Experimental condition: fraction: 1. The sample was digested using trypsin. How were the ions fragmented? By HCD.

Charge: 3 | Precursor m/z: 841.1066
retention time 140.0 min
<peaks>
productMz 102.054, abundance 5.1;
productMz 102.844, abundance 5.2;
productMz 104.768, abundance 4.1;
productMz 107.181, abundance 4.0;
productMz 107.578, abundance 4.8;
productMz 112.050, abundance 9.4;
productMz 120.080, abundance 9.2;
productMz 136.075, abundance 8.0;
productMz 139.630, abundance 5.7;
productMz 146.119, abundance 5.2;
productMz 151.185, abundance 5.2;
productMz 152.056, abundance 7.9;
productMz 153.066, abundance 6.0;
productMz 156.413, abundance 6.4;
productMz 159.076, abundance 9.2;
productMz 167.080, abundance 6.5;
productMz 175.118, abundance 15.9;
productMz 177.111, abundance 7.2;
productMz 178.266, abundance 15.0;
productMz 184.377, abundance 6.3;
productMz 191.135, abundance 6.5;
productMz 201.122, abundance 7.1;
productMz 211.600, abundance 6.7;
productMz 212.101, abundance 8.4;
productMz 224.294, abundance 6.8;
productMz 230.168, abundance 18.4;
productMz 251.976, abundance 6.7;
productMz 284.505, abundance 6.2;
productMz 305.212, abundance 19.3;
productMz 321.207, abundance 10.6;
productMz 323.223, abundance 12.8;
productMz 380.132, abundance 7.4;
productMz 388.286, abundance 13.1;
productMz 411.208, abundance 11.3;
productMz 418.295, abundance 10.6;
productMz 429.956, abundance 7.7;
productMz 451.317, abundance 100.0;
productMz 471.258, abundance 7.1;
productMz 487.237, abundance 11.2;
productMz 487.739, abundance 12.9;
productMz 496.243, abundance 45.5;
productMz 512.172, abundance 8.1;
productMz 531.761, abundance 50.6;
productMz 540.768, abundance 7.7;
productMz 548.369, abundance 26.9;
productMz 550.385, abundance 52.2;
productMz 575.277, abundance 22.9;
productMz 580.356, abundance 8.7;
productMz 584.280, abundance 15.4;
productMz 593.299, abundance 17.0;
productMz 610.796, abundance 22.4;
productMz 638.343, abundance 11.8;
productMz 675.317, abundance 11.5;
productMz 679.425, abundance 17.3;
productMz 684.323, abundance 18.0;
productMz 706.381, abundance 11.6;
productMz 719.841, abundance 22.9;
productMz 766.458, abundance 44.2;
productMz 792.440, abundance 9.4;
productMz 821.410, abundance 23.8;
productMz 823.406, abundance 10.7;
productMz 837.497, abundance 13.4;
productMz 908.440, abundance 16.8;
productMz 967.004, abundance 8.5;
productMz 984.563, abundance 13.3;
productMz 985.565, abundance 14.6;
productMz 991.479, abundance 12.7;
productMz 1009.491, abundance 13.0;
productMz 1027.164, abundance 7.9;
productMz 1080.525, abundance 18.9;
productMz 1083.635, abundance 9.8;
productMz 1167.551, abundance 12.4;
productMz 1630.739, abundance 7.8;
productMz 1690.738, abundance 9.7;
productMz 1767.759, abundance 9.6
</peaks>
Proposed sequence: [TMTpro]-ANCIDSTASAEAVFASEVK[TMTpro]
P(correct): 0.99
Modifications: a TMTpro tag on the N-terminus and a TMTpro tag on K19
Share of listed intensity explained: 40%
Backbone bonds with an ion: 14 of 18
Labelled peaks: y1 (451.317), y2 (550.385), y3 (679.425), y4 (766.458), y5 (837.497), y6 (984.563), y7 (1083.635), b3 (593.299), b4 (706.381), b5 (821.410), b6 (908.440), b7 (1009.491), b8 (1080.525), b9 (1167.551), b7-H2O (991.479), E immonium (102.054), F immonium (120.080), tag ion (305.212), y6 iso1 (985.565)